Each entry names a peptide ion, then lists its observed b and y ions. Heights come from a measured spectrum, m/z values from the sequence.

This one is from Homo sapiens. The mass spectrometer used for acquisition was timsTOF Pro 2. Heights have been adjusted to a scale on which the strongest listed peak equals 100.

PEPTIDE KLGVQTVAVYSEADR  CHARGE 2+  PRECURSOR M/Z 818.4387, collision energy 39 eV
| 242.186 | 20.5 | [b2];
| 299.208 | 6.8 | [b3];
| 361.183 | 17.3 | [y3];
| 398.276 | 14.1 | [b4];
| 490.226 | 16.2 | [y4];
| 526.335 | 42.2 | [b5];
| 577.258 | 54.8 | [y5];
| 627.382 | 28.1 | [b6];
| 726.451 | 80.4 | [b7];
| 740.321 | 30.9 | [y6];
| 797.488 | 40.6 | [b8];
| 839.389 | 47.9 | [y7];
| 896.556 | 38.8 | [b9];
| 910.427 | 100.0 | [y8];
| 1009.495 | 60.2 | [y9];
| 1059.620 | 22.3 | [b10];
| 1110.543 | 31.4 | [y10];
| 1146.652 | 13.4 | [b11];
| 1238.601 | 33.7 | [y11];
| 1275.694 | 9.4 | [b12];
| 1337.670 | 12.8 | [y12];
| 1394.691 | 12.3 | [y13];
| 1461.758 | 7.0 | [b14];
| 1507.775 | 12.3 | [y14]

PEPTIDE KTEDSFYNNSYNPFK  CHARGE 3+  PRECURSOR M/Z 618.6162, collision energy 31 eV
| 391.234 | 62.4 | [y3];
| 436.195 | 65.5 | [b7(2+)];
| 492.233 | 57.7 | [y8(2+)];
| 505.277 | 49.5 | [y4];
| 550.238 | 41.7 | [b9(2+)];
| 561.251 | 52.1 | [b5];
| 573.764 | 24.2 | [y9(2+)];
| 593.754 | 39.2 | [b10(2+)];
| 668.340 | 100.0 | [y5];
| 708.320 | 93.3 | [b6];
| 755.372 | 60.3 | [y6];
| 854.368 | 15.0 | [b14(2+)];
| 869.415 | 37.6 | [y7];
| 871.383 | 59.3 | [b7];
| 983.458 | 42.8 | [y8];
| 985.426 | 63.9 | [b8];
| 1293.590 | 45.4 | [y10]

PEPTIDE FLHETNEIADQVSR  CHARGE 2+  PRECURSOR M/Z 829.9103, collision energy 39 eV
| 398.219 | 100.0 | [b3];
| 489.278 | 65.7 | [y4];
| 527.261 | 77.1 | [b4];
| 628.309 | 77.7 | [b5];
| 675.342 | 63.2 | [y6];
| 788.426 | 88.6 | [y7];
| 917.469 | 51.8 | [y8];
| 984.479 | 44.0 | [b8];
| 1031.512 | 65.0 | [y9];
| 1132.559 | 19.9 | [y10];
| 1261.602 | 68.7 | [y11];
| 1298.601 | 38.0 | [b11]

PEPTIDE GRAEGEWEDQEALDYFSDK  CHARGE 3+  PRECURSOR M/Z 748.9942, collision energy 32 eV
| 262.140 | 39.6 | [y2];
| 349.172 | 40.0 | [y3];
| 393.680 | 74.2 | [b7(2+)];
| 414.210 | 53.1 | [b4];
| 458.201 | 68.8 | [b8(2+)];
| 471.231 | 57.7 | [b5];
| 479.729 | 69.2 | [y8(2+)];
| 496.240 | 39.6 | [y4];
| 515.715 | 75.8 | [b9(2+)];
| 544.251 | 53.9 | [y9(2+)];
| 579.744 | 23.5 | [b10(2+)];
| 600.274 | 72.7 | [b6];
| 608.280 | 51.2 | [y10(2+)];
| 644.265 | 70.8 | [b11(2+)];
| 659.304 | 59.6 | [y5];
| 730.315 | 59.6 | [y12(2+)];
| 736.326 | 25.8 | [b13(2+)];
| 774.330 | 100.0 | [y6];
| 786.353 | 46.1 | [b7];
| 793.840 | 53.1 | [b14(2+)];
| 875.371 | 30.4 | [b15(2+)];
| 887.415 | 44.2 | [y7];
| 915.396 | 45.4 | [b8];
| 916.386 | 56.5 | [y15(2+)];
| 948.905 | 44.6 | [b16(2+)];
| 958.452 | 55.4 | [y8];
| 1030.422 | 36.5 | [b9];
| 1087.494 | 31.2 | [y9];
| 1158.481 | 40.8 | [b10];
| 1215.553 | 29.6 | [y10];
| 1330.580 | 33.1 | [y11]

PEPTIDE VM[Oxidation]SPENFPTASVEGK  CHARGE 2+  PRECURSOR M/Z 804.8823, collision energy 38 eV
| 247.111 | 100.0 | [b2];
| 674.281 | 31.9 | [b6];
| 691.362 | 30.6 | [y7];
| 788.415 | 69.8 | [y8];
| 821.350 | 17.3 | [b7];
| 935.483 | 28.6 | [y9];
| 1049.526 | 26.6 | [y10]

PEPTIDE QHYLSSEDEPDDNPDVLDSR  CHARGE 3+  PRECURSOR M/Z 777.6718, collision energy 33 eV
| 262.151 | 23.2 | [y2];
| 377.178 | 27.7 | [y3];
| 401.209 | 45.5 | [y7(2+)];
| 429.188 | 27.7 | [b3];
| 458.230 | 24.5 | [y8(2+)];
| 480.707 | 32.5 | [b8(2+)];
| 490.262 | 27.9 | [y4];
| 542.272 | 42.5 | [b4];
| 545.228 | 35.7 | [b9(2+)];
| 589.330 | 20.8 | [y5];
| 621.784 | 100.0 | [y11(2+)];
| 629.304 | 27.2 | [b5];
| 651.268 | 30.2 | [b11(2+)];
| 686.305 | 29.2 | [y12(2+)];
| 704.357 | 32.5 | [y6];
| 708.781 | 24.5 | [b12(2+)];
| 765.803 | 27.9 | [b13(2+)];
| 801.410 | 35.3 | [y7];
| 845.379 | 13.8 | [b7];
| 851.856 | 16.6 | [y15(2+)];
| 915.453 | 24.6 | [y8];
| 960.406 | 22.6 | [b8];
| 977.919 | 35.7 | [b17(2+)];
| 1030.480 | 31.5 | [y9];
| 1035.432 | 20.6 | [b18(2+)];
| 1089.448 | 26.0 | [b9];
| 1145.507 | 18.6 | [y10];
| 1242.560 | 25.2 | [y11]

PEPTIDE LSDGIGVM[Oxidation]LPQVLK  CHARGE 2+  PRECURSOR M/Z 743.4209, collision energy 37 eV
| 359.265 | 60.9 | [y3];
| 373.172 | 100.0 | [b4];
| 486.256 | 47.7 | [b5];
| 487.324 | 60.9 | [y4];
| 584.377 | 64.6 | [y5];
| 642.346 | 64.1 | [b7];
| 789.381 | 76.8 | [b8];
| 844.496 | 34.5 | [y7];
| 902.465 | 65.5 | [b9];
| 943.565 | 39.1 | [y8];
| 999.518 | 22.7 | [b10];
| 1000.586 | 62.3 | [y9];
| 1170.692 | 46.4 | [y11];
| 1226.645 | 39.6 | [b12]

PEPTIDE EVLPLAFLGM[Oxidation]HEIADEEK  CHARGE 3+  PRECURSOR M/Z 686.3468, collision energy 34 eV
| 276.155 | 42.5 | [y2];
| 587.756 | 52.7 | [y10(2+)];
| 591.262 | 42.2 | [y5];
| 644.298 | 31.6 | [y11(2+)];
| 704.346 | 40.3 | [y6];
| 753.351 | 37.7 | [y13(2+)];
| 809.893 | 100.0 | [y14(2+)];
| 826.921 | 51.1 | [b15(2+)];
| 833.389 | 41.2 | [y7];
| 858.419 | 59.8 | [y15(2+)];
| 914.961 | 70.6 | [y16(2+)];
| 1174.505 | 18.2 | [y10];
| 1287.589 | 3.5 | [y11]

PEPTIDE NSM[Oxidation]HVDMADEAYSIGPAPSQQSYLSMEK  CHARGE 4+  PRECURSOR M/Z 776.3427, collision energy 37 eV
| 276.155 | 35.7 | [y2];
| 350.640 | 51.1 | [b6(2+)];
| 407.196 | 59.7 | [y3];
| 493.237 | 43.4 | [y8(2+)];
| 494.228 | 22.9 | [y4];
| 509.192 | 61.7 | [b9(2+)];
| 573.713 | 100.0 | [b10(2+)];
| 585.245 | 40.6 | [b5];
| 607.312 | 30.3 | [y5];
| 609.232 | 38.6 | [b11(2+)];
| 649.308 | 57.4 | [y11(2+)];
| 684.827 | 47.7 | [y12(2+)];
| 700.272 | 8.6 | [b6];
| 733.353 | 31.2 | [y13(2+)];
| 734.279 | 20.3 | [b13(2+)];
| 761.864 | 20.9 | [y14(2+)];
| 770.375 | 54.8 | [y6];
| 818.406 | 55.1 | [y15(2+)];
| 819.332 | 39.1 | [b15(2+)];
| 831.312 | 30.0 | [b7];
| 857.407 | 50.0 | [y7];
| 861.922 | 69.4 | [y16(2+)];
| 903.377 | 38.9 | [b17(2+)];
| 943.454 | 37.1 | [y17(2+)];
| 985.466 | 32.0 | [y8];
| 1017.376 | 28.3 | [b9];
| 1059.449 | 2.9 | [b20(2+)];
| 1113.525 | 10.0 | [y9];
| 1146.419 | 7.1 | [b10];
| 1200.557 | 3.1 | [y10];
| 1217.456 | 36.3 | [b11];
| 1368.646 | 14.6 | [y12];
| 1465.699 | 17.7 | [y13]

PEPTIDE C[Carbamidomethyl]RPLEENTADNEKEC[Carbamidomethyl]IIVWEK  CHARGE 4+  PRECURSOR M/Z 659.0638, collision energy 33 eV
| 276.155 | 39.9 | [y2];
| 317.139 | 49.9 | [b2];
| 328.663 | 43.3 | [b5(2+)];
| 393.184 | 39.7 | [b6(2+)];
| 450.206 | 52.1 | [b7(2+)];
| 462.235 | 40.2 | [y3];
| 527.276 | 42.2 | [b4];
| 561.303 | 38.4 | [y4];
| 656.318 | 100.0 | [b5];
| 667.345 | 39.7 | [y10(2+)];
| 674.387 | 21.1 | [y5];
| 724.366 | 34.4 | [y11(2+)];
| 781.880 | 48.6 | [y12(2+)];
| 785.361 | 82.2 | [b6];
| 787.471 | 36.4 | [y6];
| 817.398 | 34.9 | [y13(2+)];
| 867.922 | 44.3 | [y14(2+)];
| 899.404 | 31.1 | [b7];
| 923.888 | 34.6 | [b15(2+)];
| 924.943 | 30.5 | [y15(2+)];
| 947.502 | 27.5 | [y7];
| 980.430 | 32.6 | [b16(2+)];
| 1000.452 | 25.4 | [b8];
| 1076.544 | 30.3 | [y8]

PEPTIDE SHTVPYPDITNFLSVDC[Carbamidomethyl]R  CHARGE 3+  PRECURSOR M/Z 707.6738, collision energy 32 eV
| 450.177 | 72.2 | [y3];
| 556.264 | 30.2 | [y9(2+)];
| 636.277 | 50.0 | [y5];
| 685.330 | 28.3 | [b6];
| 718.846 | 100.0 | [y12(2+)];
| 749.361 | 34.0 | [y6];
| 896.429 | 33.5 | [y7];
| 897.410 | 37.3 | [b8];
| 898.438 | 41.0 | [y15(2+)]

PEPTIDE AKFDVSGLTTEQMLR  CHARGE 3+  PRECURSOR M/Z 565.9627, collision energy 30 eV
| 288.203 | 67.2 | [y2];
| 419.243 | 98.9 | [y3];
| 462.235 | 62.2 | [b4];
| 547.302 | 100.0 | [y4];
| 676.345 | 85.3 | [y5];
| 705.357 | 54.8 | [b7];
| 777.392 | 11.9 | [y6];
| 818.441 | 51.4 | [b8];
| 878.440 | 44.6 | [y7]